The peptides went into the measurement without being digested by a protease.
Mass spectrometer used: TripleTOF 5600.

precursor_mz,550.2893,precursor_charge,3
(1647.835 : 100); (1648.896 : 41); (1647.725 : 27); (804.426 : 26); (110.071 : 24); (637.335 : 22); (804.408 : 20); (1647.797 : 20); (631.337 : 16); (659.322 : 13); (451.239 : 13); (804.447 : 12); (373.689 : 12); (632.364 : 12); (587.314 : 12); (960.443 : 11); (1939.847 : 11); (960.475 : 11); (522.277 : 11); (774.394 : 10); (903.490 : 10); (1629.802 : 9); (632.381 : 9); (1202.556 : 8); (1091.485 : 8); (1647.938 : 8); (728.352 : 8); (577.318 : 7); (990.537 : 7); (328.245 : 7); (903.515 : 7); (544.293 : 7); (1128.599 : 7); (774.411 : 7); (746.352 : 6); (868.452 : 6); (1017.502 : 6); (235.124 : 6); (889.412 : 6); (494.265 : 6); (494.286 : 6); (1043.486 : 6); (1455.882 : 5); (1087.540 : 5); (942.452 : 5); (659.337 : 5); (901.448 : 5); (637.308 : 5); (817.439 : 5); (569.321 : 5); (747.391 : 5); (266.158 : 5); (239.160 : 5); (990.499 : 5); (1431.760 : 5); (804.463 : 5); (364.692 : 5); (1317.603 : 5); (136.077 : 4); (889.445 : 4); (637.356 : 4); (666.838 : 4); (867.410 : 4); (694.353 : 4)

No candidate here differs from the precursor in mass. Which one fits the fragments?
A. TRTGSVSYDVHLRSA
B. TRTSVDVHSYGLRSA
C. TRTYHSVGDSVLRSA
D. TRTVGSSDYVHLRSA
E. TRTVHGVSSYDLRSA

Answer: C

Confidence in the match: 99%
Fragment assignments:
imm. H	110.071
imm. Y	136.077
b6-H2O^2+	364.692
b6^2+	373.689
b4	522.277
precursor-H2O^3+	544.293
a5	631.337
y6	632.381
y12-NH3^2+	637.308
b5	659.322
b6-H2O	728.352
b6	746.352
y7	747.391
y14^2+	774.394
y8	804.426
y9	903.490
y10	990.537
b9	1017.502